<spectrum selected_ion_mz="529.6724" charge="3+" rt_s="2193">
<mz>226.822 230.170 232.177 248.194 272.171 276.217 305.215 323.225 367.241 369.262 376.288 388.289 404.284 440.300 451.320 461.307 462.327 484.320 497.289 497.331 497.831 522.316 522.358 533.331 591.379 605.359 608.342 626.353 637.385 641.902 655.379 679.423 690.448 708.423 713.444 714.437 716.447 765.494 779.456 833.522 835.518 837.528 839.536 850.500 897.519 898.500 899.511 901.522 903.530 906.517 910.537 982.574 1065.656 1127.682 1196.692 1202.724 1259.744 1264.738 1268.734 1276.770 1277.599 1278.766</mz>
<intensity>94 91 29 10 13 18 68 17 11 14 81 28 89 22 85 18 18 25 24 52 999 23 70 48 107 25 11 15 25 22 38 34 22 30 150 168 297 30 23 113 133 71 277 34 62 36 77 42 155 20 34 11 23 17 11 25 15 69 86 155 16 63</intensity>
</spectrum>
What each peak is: y1 +K[TMTpro] at 451.320; y2 +A at 522.358; y3 +D at 637.385; y4 +A at 708.423; y5 +A at 779.456; y6 +A at 850.500; b1^2+ +[TMTpro]-K[TMTpro] at 369.262; b3^2+ +AA at 440.300; b5 +AD at 1065.656; b5^2+ at 533.331; whole tag at 305.215
Best hit: [TMTpro]-K[TMTpro]AAADAK[TMTpro], very likely
Modifications: a TMTpro tag on the N-terminus, a TMTpro tag on K1 and a TMTpro tag on K7
Elemental formula: C52[13C]21H126N12[15N]6O19
Share of listed intensity explained: 10%
Neutral mass: 1585.995 Da
Order taken from the database: none

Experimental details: Cleaved with trypsin. Acquired on Orbitrap Fusion Lumos.